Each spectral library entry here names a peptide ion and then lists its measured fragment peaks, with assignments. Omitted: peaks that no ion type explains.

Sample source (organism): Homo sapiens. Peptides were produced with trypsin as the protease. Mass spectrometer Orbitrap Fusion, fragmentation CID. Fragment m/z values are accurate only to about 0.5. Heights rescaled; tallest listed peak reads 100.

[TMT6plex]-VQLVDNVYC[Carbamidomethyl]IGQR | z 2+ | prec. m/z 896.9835
329.30|16 "b1"
457.32|29 "b2"
542.33|8 "a3"
570.40|27 "b3"
633.22|10 "y5"
669.42|24 "b4"
766.24|7 "b5-H2O"
784.50|100 "b5"
796.29|19 "y6"
888.25|37 "precursor-H2O^2"
992.19|9 "y8-NH3"
997.34|22 "b7"
1009.21|94 "y8"
1124.23|34 "y9"
1223.33|33 "y10"
1224.38|9 "y10 13C"
1320.48|11 "b9"
1336.48|23 "y11"
1337.46|7 "y11 13C"
1433.75|8 "b10"
1446.65|8 "y12-H2O"
1447.68|20 "y12-NH3"
1448.86|7 "y12-NH3 13C"
1464.67|31 "y12"
1465.67|8 "y12 13C"
1618.90|7 "b12"
Est. probability: 99%

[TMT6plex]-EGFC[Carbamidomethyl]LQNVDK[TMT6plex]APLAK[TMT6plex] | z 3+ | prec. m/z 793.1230
376.24|11 "y1"
543.50|100 "y6^2"
563.30|8 "b3"
600.88|9 "y7^2"
640.27|9 "y4-NH3"
657.25|63 "y4"
658.41|11 "y4 13C"
707.46|15 "y9^2"
771.68|57 "y10^2"
825.51|40 "b10^2"
860.98|76 "b11^2"
946.13|8 "b6-H2O"
964.21|13 "b6"
965.93|10 "b13^2"
1010.31|8 "y14^2"
1078.24|8 "b7"
1292.31|35 "b9"
1293.28|15 "b9 13C"
Est. probability: 99%

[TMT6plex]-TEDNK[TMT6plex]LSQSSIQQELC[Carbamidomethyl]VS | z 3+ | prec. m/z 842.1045
365.14|8 "y3"
580.48|20 "b6^2"
624.07|16 "b7^2"
687.86|21 "b8^2"
731.35|21 "b9^2"
735.23|9 "y6"
831.71|25 "b11^2"
895.54|38 "b12^2"
959.41|36 "b13^2"
1023.95|45 "b14^2"
1080.55|100 "b15^2"
1160.73|29 "b16^2"
Est. probability: 99%

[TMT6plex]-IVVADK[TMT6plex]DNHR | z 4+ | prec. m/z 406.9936
175.15|3 "y1"
300.37|33 "y5^3"
312.29|4 "y2"
343.31|6 "b1"
362.36|21 "y7^3"
395.41|14 "y8^3"
426.26|4 "y3"
442.37|40 "b2"
443.39|6 "b2 13C"
449.83|12 "y5^2"
507.41|34 "y6^2"
541.36|26 "y4 or b3"
543.11|100 "b6^2 or y7^2"
592.57|9 "y8^2"
600.57|16 "b7^2"
612.36|2 "b4"
727.44|6 "b5"
Est. probability: 99%